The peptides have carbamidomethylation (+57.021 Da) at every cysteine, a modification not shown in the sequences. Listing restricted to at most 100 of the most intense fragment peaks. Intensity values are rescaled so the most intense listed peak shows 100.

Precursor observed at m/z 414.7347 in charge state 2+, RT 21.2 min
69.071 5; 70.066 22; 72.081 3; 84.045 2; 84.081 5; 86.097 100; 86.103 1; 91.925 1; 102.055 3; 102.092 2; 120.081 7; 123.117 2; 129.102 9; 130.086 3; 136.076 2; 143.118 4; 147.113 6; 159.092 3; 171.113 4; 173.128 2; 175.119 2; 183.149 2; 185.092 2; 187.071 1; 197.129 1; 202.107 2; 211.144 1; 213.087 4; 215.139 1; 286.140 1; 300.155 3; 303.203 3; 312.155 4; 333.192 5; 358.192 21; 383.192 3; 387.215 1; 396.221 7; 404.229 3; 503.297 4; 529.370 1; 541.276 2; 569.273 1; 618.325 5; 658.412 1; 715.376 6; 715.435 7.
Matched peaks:
- 70.066: P immonium
- 72.081: V immonium
- 84.081: K-NH3 immonium
- 86.097: L/I immonium
- 129.102: y(1)-H2O
- 130.086: y(1)-NH3
- 143.118: int(VA-CO)
- 147.113: y(1)
- 159.092: W immonium
- 171.113: int(VA)
- 183.149: a(2)
- 185.092: int(PD-CO)
- 211.144: b(2)
- 213.087: int(PD)
- 286.140: int(DVA)
- 312.155: int(PDV)
- 333.192: y(2)
- 358.192: y(6)++
- 383.192: int(PDVA)
- 404.229: y(3)
- 503.297: y(4)
- 569.273: int(PDVAW)
- 618.325: y(5)
- 715.376: y(6)
Matches:
1) IPDVAWK - secure
Modified residues: none
Molecular formula: C40H61N9O10
Precursor error: +0.9 ppm
Intensity explained: 79%
Backbone bonds with an ion: 6 of 6
Protein match: Alkaline-shock protein (Cst_c07880, L7VM21)
Neutral mass: 827.455 Da
Residues whose order the peaks leave open: none

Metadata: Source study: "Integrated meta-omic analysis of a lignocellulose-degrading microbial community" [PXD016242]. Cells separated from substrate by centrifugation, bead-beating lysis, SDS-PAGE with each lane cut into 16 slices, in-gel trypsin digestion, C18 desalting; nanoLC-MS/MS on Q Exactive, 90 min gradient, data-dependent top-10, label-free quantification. Sample details: organism: SEM1b microbial consortium (Ruminiclostridium thermocellum, Coprothermobacter proteolyticus, Methanothermobacter thermautotrophicus and others); material: cells from culture; medium: spruce cellulose medium; time: 13 h. The protease here was trypsin. Instrument: Q Exactive (fragmentation by HCD).